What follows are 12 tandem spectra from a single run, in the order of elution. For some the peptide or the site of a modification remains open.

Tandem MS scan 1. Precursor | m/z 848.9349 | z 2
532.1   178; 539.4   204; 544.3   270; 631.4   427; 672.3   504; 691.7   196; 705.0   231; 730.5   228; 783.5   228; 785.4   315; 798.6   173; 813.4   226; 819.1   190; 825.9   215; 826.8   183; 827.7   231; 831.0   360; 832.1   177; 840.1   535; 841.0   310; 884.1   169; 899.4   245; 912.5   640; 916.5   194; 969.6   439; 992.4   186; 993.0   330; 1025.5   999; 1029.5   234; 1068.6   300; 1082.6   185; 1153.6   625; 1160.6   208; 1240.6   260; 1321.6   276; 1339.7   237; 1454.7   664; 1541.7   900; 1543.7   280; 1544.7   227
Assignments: 544.3: y5; 672.3: y7; 785.4: y8; 813.4: b4; 912.5: b5; 1025.5: b6; 1082.6: b7; 1153.6: b8; 1339.7: b10; 1454.7: b11; 1541.7: b12; 1321.6: b10-H2O; 1240.6: b9 or y11; 840.1: precursor-H2O^2+
Peptide candidates:
#1 [TMT6plex]-LNC[Nethylmaleimide]QVIGASVDSH (prob. 0.99)
Mass error: +5.9 ppm; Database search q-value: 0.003; Specificity: one end was not made by the enzyme

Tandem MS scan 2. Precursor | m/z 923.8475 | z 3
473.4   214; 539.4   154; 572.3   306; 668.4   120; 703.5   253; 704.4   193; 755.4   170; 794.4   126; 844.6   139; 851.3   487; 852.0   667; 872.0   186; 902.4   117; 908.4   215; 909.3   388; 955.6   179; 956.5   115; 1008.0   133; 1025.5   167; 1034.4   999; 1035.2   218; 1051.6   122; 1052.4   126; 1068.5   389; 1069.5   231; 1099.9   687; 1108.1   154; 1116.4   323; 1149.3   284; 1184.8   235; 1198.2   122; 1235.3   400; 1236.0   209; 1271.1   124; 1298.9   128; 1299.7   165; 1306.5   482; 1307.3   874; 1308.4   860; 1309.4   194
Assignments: 539.4: y2; 668.4: y3; 755.4: y4; 955.6: y6; 1068.5: y7; 844.6: y10^2+; 1034.4: y14^2+; 1099.9: y15^2+; 1149.3: y16^2+; 1184.8: y17^2+; 1235.3: y18^2+; 473.4: b3; 572.3: b4; 703.5: b5; 794.4: b11^2+; 851.3: b12^2+; 1008.0: b15^2+; 1116.4: b17^2+; 908.4: b13^2+ or y11^2+; 1051.6: b16^2+ or y7-NH3; 956.5: y6 iso1; 1069.5: y7 iso1
Peptide candidates:
#1 [TMT6plex]-ATAVMPD[Dehydrated]GQFK[TMT6plex]DISLSEYK[TMT6plex] (prob. 0.75)
#2 [TMT6plex]-ATAVMPDGQFK[TMT6plex]D[Dehydrated]ISLSEYK[TMT6plex] (prob. 0.05)
The peaks do not settle the modification site.

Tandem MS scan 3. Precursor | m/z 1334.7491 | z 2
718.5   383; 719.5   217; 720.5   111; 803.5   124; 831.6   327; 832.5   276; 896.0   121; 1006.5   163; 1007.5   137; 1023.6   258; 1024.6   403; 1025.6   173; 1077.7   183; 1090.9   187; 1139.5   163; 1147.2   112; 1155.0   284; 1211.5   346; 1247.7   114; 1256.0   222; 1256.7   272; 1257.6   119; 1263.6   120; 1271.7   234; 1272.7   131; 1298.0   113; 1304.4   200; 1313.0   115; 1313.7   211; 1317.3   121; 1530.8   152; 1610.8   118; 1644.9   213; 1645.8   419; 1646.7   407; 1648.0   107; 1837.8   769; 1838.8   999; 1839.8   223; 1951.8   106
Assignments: 1023.6: y6; 1610.8: y11; 718.5: b2; 831.6: b3; 1271.7: b7; 1644.9: b10; 1024.6: b13^2+; 1006.5: y6-NH3; 803.5: a3; 719.5: b2 iso1; 1272.7: b7 iso1
Peptide candidates:
#1 [TMT6plex]-MK[TMT6plex]IPETLEEDQQFMLK[TMT6plex] selected as M+1 (prob. 0.80)

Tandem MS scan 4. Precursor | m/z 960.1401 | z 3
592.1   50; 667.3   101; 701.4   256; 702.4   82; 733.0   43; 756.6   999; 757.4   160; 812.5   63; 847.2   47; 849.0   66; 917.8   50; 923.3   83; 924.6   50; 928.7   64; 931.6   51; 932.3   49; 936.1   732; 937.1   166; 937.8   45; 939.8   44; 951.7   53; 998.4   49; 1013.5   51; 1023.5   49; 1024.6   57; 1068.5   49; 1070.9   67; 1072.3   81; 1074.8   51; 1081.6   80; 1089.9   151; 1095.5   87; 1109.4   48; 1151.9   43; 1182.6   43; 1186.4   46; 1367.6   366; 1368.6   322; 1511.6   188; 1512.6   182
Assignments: 936.1: y7; 1023.5: y8; 1186.4: y9; 1511.6: y12; 756.6: y12^2+; 849.0: y14^2+; 1089.9: y19^2+; 701.4: b4; 1095.5: b8; 1182.6: b9; 1367.6: b11; 733.0: b12^2+; 928.7: b15^2+; 702.4: b4 iso1; 937.1: y7 iso1; 1368.6: b11 iso1; 1512.6: y12 iso1
Peptide candidates:
#1 [TMT6plex]-LQTQ[Deamidated]PPSLSGQPPMYSGTLDC[Nethylmaleimide]FR (prob. 0.45)
#2 [TMT6plex]-LQ[Deamidated]TQPPSLSGQPPMYSGTLDC[Nethylmaleimide]FR (prob. 0.40)
The peaks do not settle the modification site.

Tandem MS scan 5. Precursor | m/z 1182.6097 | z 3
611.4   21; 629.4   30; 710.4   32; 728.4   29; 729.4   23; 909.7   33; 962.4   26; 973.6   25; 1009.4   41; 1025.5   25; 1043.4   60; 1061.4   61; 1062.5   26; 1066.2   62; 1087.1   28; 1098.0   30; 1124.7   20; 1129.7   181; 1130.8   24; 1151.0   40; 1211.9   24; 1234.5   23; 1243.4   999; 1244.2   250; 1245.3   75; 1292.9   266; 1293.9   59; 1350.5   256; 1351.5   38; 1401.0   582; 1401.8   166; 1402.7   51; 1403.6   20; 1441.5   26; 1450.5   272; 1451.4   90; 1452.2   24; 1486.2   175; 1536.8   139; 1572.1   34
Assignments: 909.7: y14^2+; 973.6: y16^2+; 1009.4: y17^2+; 1151.0: y20^2+; 1243.4: y22^2+; 1292.9: y23^2+; 1350.5: y24^2+; 1401.0: y25^2+; 1450.5: y26^2+; 1486.2: y27^2+; 1572.1: y29^2+; 962.4: b11; 1061.4: b12; 1129.7: y9-NH3; 629.4: b8-H2O; 728.4: b9-H2O; 1043.4: b12-H2O; 1062.5: b12 iso1; 1130.8: y9-NH3 iso1
Peptide candidates:
#1 SGASTATAVTDVPSGNLAGAGEAGK[TMT6plex]LEEVMQELR (prob. 0.90)
Mass error: +5.4 ppm; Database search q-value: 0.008

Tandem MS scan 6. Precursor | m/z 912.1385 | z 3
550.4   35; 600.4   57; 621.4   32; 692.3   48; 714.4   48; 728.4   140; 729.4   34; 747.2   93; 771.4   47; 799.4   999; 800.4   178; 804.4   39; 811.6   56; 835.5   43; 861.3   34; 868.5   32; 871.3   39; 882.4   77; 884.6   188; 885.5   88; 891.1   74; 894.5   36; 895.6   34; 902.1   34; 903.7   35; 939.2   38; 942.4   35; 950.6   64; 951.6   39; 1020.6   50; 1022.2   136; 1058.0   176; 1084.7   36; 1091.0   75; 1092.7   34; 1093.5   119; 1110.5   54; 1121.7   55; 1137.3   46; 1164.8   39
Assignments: 550.4: y3; 692.3: y5; 835.5: y6; 747.2: b11^2+; 811.6: b12^2+; 950.6: b14^2+; 1022.2: b15^2+; 1058.0: b16^2+; 1093.5: b17^2+
Peptide candidates:
#1 [TMT6plex]-VRGPEYDAFLDEFME[Methyl]AASSK[TMT6plex] (prob. 0.40)

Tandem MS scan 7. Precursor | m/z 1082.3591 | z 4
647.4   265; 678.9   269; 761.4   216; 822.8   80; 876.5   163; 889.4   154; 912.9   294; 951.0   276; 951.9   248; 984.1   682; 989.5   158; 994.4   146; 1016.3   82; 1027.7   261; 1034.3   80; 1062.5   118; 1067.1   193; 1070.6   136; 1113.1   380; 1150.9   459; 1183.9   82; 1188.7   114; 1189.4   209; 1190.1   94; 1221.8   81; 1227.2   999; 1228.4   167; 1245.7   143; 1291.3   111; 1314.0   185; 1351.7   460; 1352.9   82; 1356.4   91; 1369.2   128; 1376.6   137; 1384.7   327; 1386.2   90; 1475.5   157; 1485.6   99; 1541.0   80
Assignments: 647.4: y5; 761.4: y6; 876.5: y7; 989.5: y8; 1245.7: y10; 1376.6: y11; 1485.6: y24^2+; 1067.1: y26^3+; 678.9: b8^2+; 822.8: b16^3+; 889.4: b18^3+; 1369.2: b19^2+; 912.9: b19^3+; 951.0: b20^3+; 1475.5: b21^2+; 984.1: b21^3+; 1541.0: b22^2+; 1027.7: b22^3+; 1070.6: b23^3+; 1113.1: b24^3+; 1150.9: b25^3+; 1227.2: b27^3+; 1314.0: b29^3+; 1351.7: b30^3+; 1384.7: b31^3+
Peptide candidates:
#1 [TMT6plex]-ILK[TMT6plex]NEANDPALK[TMT6plex]DELLAEANVMQQLDNPYIVR selected as M+1 (prob. 0.95)
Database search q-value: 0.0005

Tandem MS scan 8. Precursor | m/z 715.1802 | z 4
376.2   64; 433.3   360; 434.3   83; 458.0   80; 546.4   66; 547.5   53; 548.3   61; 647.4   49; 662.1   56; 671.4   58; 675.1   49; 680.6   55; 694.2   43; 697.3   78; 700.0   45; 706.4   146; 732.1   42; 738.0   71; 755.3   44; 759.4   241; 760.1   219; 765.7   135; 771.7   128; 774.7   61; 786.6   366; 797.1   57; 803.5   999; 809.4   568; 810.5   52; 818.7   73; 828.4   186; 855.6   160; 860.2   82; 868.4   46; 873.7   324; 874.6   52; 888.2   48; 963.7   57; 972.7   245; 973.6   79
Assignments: 376.2: y1; 433.3: y2; 546.4: y3; 647.4: y4; 759.4: b10^2+; 873.7: b12^2+; 972.7: b14^2+; 434.3: y2 iso1
Peptide candidates:
#1 [TMT6plex]-QN[Deamidated]K[TMT6plex]GISAFLVPMPTPGLTLGK[TMT6plex] (prob. 0.65)
#2 [TMT6plex]-Q[Deamidated]NK[TMT6plex]GISAFLVPMPTPGLTLGK[TMT6plex] (prob. 0.15)
The peaks do not settle the modification site.

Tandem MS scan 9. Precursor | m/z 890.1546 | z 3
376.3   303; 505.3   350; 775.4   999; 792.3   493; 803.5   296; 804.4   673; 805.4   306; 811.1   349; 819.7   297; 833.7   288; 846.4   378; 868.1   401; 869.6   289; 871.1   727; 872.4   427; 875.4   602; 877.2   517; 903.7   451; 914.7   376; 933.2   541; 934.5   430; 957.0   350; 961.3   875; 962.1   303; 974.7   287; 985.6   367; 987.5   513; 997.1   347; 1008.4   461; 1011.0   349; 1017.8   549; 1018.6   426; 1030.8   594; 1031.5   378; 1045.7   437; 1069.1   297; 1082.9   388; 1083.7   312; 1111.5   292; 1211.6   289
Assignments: 376.3: y1; 505.3: y2; 804.4: y5; 1030.8: y7; 846.4: y13^2+; 1069.1: y17^2+; 792.3: b6; 819.7: b14^2+; 961.3: b17^2+; 1017.8: b18^2+; 805.4: y5 iso1
Peptide candidates:
#1 [TMT6plex]-SGSAFLPSLSQDSMLLGLEEK[TMT6plex] selected as M+1 (prob. 0.90)
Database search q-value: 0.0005

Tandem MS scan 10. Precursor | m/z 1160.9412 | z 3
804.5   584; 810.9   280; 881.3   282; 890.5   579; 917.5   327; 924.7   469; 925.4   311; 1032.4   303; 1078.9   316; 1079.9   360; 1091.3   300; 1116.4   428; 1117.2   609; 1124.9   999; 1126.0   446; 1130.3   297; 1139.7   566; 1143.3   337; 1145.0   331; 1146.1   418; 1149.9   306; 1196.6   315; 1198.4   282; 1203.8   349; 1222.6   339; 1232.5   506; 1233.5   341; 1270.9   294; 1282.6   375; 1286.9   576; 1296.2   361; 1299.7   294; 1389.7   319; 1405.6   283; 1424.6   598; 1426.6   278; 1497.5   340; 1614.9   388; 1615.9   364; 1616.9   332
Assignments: 804.5: y6; 917.5: y7; 1232.5: y9; 1614.9: y13; 1296.2: y21^2+; 1124.9: b18^2+; 1282.6: b20^2+; 1424.6: b23^2+; 881.3: b13-H2O^2+; 890.5: b6 or b13^2+; 1233.5: y9 iso1; 1615.9: y13 iso1
Peptide candidates:
#1 [TMT6plex]-VPVLDHWWQ[Deamidated]TETGSPITASC[Nethylmaleimide]IGLGNSK[TMT6plex] (prob. 0.35)
#2 [TMT6plex]-VPVLDHWWQTETGSPITASC[Nethylmaleimide]IGLGNSK[TMT6plex] selected as M+1 (prob. 0.05)
Deamidation and a 13C precursor both add about 1 Da.

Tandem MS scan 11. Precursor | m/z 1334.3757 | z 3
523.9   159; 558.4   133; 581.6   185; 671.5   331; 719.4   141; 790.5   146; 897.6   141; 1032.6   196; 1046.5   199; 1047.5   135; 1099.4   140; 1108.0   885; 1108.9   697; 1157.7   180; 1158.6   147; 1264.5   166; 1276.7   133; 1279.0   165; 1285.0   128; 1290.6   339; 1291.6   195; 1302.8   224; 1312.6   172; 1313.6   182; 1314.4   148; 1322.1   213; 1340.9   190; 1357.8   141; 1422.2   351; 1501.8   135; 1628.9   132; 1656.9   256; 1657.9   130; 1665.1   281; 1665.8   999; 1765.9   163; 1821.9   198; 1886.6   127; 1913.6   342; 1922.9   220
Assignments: 1046.5: y6; 523.9: y6^2+; 581.6: y7^2+; 1276.7: y8; 1322.1: y21^2+; 1422.2: y23^2+; 1665.1: y27^2+; 1821.9: y30^2+; 558.4: b3; 671.5: b4; 897.6: b6; 1157.7: b8; 1357.8: b10; 1340.9: b10-NH3; 1047.5: y6 iso1; 1158.6: b8 iso1
Peptide candidates:
#1 [TMT6plex]-QLSLPEFISLPVGTVENQQGQDIDDNWVK[TMT6plex]DR selected as M+2 (prob. 0.55)
#2 [TMT6plex]-QLSLPEFISLPVGTVEN[Deamidated]QQGQDIDDNWVK[TMT6plex]DR selected as M+1 (prob. 0.15)
#3 [TMT6plex]-QLSLPEFISLPVGTVENQQGQDIDDN[Deamidated]WVK[TMT6plex]DR selected as M+1 (prob. 0.05)
Deamidation and a 13C precursor both add about 1 Da.

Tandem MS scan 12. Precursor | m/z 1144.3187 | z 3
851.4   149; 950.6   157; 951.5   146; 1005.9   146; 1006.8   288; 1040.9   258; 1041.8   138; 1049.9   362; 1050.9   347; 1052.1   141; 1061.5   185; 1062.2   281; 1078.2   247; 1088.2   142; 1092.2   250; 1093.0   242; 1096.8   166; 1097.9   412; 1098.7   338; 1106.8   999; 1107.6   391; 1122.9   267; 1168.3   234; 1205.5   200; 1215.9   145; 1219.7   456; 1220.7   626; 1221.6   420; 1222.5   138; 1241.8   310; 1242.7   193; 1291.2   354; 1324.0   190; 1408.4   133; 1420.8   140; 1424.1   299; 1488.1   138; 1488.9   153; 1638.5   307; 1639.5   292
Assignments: 851.4: y5; 950.6: y6; 1219.7: y9; 1168.3: y17^2+; 1241.8: y18^2+; 1488.1: y22^2+; 1006.8: b13^2+; 1049.9: b14^2+; 1106.8: b15^2+; 1205.5: b17^2+; 1291.2: b19^2+; 1097.9: b15-H2O^2+
Peptide candidates:
#1 [TMT6plex]-NLESLYFSN[Deamidated]NK[TMT6plex]LESLPTAVFSLQK[TMT6plex] (prob. 0.30)
#2 [TMT6plex]-NLESLYFSNN[Deamidated]K[TMT6plex]LESLPTAVFSLQK[TMT6plex] (prob. 0.30)
#3 [TMT6plex]-NLESLYFSNNK[TMT6plex]LESLPTAVFSLQK[TMT6plex] selected as M+1 (prob. 0.05)

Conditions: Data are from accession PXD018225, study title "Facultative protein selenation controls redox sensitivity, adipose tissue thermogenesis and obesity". Origin (species): Mus musculus. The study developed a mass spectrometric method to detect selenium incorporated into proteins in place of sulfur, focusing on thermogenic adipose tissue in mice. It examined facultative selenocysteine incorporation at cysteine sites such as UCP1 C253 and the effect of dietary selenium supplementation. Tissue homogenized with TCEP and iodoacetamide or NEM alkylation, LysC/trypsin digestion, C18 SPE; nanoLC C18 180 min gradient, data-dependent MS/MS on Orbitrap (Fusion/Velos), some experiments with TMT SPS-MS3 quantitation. Peptides were generated by digestion with trypsin. The peptide ions were fragmented by CID; the mass spectrometer was LTQ Orbitrap Velos. MS2 resolution: low (0.5 m/z tolerance).